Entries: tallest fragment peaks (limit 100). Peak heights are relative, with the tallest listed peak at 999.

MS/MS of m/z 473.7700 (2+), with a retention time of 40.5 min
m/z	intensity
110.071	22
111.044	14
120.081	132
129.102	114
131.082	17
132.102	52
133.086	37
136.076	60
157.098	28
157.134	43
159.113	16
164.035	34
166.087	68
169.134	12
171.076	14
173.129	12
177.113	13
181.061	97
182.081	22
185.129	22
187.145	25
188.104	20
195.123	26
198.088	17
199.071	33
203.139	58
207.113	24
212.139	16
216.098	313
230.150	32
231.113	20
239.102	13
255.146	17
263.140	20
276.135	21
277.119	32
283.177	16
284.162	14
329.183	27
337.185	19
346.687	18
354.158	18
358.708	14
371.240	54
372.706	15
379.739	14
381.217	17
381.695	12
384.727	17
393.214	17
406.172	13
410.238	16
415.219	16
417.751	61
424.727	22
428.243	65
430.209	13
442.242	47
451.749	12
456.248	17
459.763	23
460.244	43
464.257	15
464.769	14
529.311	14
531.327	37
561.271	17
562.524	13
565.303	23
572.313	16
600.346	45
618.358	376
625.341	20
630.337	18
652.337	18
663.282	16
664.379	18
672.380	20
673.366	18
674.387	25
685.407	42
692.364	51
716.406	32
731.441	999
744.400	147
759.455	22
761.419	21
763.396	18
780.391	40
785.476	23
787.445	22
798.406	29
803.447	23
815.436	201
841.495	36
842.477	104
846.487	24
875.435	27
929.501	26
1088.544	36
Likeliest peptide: SQLSRTAAL, 99%
Molecular formula: C39H71N13O14 | Matched intensity: 55% | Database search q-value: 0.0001 | Species: Homo sapiens | Neutral mass: 945.525 Da | Order not fixed by the main ion series: S1-Q2
Peak identities: [(731.44, "y7"), (618.36, "y6"), (216.10, "b2"), (815.44, "b8"), (744.40, "b7"), (842.48, "y8-NH3"), (203.14, "y2"), (132.10, "y1"), (600.35, "y6-H2O"), (531.33, "y5"), (841.50, "y8-H2O"), (199.07, "b2-NH3"), (716.41, "a7"), (798.41, "b8-NH3"), (329.18, "b3"), (787.45, "a8"), (185.13, "y2-H2O"), (188.10, "a2"), (337.19, "b6^2"), (673.37, "b6"), (198.09, "b2-H2O"), (572.31, "b5"), (372.71, "b7^2"), (464.77, "p-H2O^2")]

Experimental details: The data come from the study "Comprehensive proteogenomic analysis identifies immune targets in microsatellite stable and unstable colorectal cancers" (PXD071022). Organism(s): Homo sapiens. Sample preparation did not include digestion with a protease. The measurements were made on Orbitrap Ascend.